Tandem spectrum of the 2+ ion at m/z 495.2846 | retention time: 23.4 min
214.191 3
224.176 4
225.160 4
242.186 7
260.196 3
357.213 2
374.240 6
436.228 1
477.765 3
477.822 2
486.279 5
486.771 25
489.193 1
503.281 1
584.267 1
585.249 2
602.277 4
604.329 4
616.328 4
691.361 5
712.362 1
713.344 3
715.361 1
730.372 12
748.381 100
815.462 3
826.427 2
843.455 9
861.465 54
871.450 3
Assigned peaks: 260.20 y_2+, 374.24 y_3+, 503.28 y_4+, 604.33 y_5+, 691.36 y_6+, 748.38 y_7+, 861.47 y_8+, 242.19 b_2+, 616.33 b_6+, 730.37 b_7+, 843.46 b_8+, 357.21 y_3-NH3+, 224.18 b_2-H2O+, 225.16 b_2-NH3+, 712.36 b_7-H2O+, 713.34 b_7-NH3+, 826.43 b_8-NH3+, 214.19 a_2+, 815.46 a_8+, 486.28 precursor-H2O++, 486.77 precursor-NH3++
Match: KIGSTENLK
Reliability: confident
Mods: none
Formula: C42H76N12O15
Calculated monoisotopic mass: 988.5553 Da
Error: -0.7 ppm
Share of listed intensity explained: 93%
Bonds covered: 8 of 8
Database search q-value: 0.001
Precursor neutral mass: 988.555 Da
Termini: one end was not made by the enzyme
Residues whose order the peaks leave open: none

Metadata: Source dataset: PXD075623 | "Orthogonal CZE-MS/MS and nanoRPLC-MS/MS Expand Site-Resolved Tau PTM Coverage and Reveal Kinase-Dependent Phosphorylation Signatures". Sample: Homo sapiens. Recorded for this sample: material: recombinant tau protein; treatment: GSK3β in vitro phosphorylation; tau isoform: 2N4R. The peptides come from proteins digested with trypsin. Data were collected with HCD fragmentation on Orbitrap Exploris 480.